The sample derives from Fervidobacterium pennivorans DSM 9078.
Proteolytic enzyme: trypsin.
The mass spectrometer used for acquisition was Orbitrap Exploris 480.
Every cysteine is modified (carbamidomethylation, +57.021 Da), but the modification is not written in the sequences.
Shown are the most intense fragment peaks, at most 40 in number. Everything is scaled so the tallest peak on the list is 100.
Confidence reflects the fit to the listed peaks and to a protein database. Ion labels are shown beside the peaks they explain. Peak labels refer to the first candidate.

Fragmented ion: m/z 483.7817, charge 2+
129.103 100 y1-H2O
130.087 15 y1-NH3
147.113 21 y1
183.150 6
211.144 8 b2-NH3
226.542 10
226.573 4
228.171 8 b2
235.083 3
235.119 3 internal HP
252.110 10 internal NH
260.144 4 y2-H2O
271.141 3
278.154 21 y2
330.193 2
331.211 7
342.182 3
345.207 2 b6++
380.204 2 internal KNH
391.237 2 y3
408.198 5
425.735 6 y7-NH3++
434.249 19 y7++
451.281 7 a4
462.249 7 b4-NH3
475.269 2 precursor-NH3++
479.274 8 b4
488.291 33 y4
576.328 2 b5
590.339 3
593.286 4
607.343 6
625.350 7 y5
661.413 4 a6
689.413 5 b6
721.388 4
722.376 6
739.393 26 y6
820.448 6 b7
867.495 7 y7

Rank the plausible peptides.
VKNHPIMK 99%